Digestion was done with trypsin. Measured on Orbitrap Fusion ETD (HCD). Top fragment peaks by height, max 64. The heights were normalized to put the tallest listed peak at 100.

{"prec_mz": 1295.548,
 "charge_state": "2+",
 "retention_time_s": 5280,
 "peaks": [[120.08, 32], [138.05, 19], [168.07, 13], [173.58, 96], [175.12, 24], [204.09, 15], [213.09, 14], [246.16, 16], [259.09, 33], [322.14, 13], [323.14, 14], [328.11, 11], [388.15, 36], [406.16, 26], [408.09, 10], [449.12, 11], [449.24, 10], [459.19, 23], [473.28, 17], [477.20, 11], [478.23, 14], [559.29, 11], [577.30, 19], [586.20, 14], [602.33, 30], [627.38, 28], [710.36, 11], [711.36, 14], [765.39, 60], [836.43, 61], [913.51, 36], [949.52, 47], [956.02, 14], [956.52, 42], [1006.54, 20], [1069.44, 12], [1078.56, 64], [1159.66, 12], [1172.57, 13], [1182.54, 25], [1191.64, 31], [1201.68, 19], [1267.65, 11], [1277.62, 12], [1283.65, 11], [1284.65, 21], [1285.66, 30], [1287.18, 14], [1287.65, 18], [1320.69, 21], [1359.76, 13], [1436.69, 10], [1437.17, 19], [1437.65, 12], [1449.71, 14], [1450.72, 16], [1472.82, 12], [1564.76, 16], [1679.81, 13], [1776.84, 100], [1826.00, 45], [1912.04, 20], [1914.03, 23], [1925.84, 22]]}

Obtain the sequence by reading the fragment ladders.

The precursor has m/z 1295.548 and charge 2+, which gives a neutral mass of 2589.081 Da.

y series (read from the C-terminus; start 19.018, water plus a proton):
y1 175.12: +156.10 = R
y2 246.16: +71.04 = A
y4 473.28: +227.12 = a gap, perhaps A + R, or L/I + N, or Q + V
y5 602.33: +129.05 = E
y6 765.39: +163.06 = Y
y7 836.43: +71.04 = A
y8 949.52: +113.09 = L/I
y9 1078.56: +129.04 = E
y10 1191.64: +113.08 = L/I
y11 1320.69: +129.05 = E
y12 1449.71: +129.02 = E
y? 1776.84: +327.13 = residues not identified by this step
y? 1925.84: +149.00 = C(+45.99)
Mass difference, last y ion to MH+: 664.25 = residues not identified by this step

Here is the b series, read from the N-terminus and starting from a proton (1.007):
b2 259.09: +258.08 = perhaps E + E
b3 406.16: +147.07 = F
b4 477.20: +71.04 = A

Across the two ladders, b 477.20 to the complement of y 1925.84: 188.06 = a gap, perhaps G + M

Together the steps give [gap 258.08]FA[gap 188.06]C[Methylthio][gap 327.13]EELELAYE[gap 227.12]AR, with each open stretch written as its mass. L stands for leucine or isoleucine, which have the same mass.

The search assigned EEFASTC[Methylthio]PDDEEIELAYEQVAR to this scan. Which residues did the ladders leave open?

EE accounts for the 258.08 gap (calc. 258.085).
ST accounts for the 188.06 gap (calc. 188.080).
PDD accounts for the 327.13 gap (calc. 327.107).
QV accounts for the 227.12 gap (calc. 227.127).
The whole peptide comes to 2589.089 Da, against 2589.081 measured.

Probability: 99%
Peak annotations: 120.08 F immonium, 175.12 y1, 213.09 internal-PD, 246.16 y2, 259.09 b2, 328.11 internal-PDD, 388.15 b3-H2O, 406.16 b3, 459.19 b4-H2O, 473.28 y4, 477.20 b4, 586.20 internal-PDDEE, 602.33 y5, 765.39 y6, 836.43 y7, 949.52 y8, 1078.56 y9, 1191.64 y10, 1320.69 y11, 1449.71 y12, 1450.72 y12 iso1, 1564.76 y13, 1776.84 y15, 1925.84 y16